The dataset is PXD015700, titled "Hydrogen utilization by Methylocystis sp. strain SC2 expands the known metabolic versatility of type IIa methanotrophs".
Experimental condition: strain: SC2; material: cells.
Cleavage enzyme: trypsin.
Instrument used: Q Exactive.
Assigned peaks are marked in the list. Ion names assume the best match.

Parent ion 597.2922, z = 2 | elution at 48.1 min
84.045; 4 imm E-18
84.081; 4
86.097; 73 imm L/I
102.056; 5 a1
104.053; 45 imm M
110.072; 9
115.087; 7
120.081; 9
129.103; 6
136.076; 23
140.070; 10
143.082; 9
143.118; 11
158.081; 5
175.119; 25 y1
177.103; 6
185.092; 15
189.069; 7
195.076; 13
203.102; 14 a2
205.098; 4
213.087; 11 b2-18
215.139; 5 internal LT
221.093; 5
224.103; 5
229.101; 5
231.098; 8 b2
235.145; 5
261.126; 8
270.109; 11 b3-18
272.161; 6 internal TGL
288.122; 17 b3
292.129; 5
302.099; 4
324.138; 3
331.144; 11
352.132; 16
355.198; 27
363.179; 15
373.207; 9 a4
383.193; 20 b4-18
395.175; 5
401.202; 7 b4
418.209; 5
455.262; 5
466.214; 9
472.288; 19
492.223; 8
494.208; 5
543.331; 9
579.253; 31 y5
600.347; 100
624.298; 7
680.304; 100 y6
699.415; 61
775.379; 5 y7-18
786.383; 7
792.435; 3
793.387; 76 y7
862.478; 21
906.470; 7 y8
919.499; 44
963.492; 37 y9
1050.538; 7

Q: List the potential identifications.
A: ETGLLTAEGM(ox)R
Confidence: 99%

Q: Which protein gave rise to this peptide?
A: Penicillin-binding protein 1A (F7D13_13975, A0ABX6ELZ7, Methylocystis rosea), residues 383 to 393; number of other genes with the same peptide: 1.

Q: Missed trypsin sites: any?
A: Missed sites: 0.

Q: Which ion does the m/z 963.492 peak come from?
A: m/z 963.492 is y9: the last 9 residues (GLLTAEGMR), charge 1+.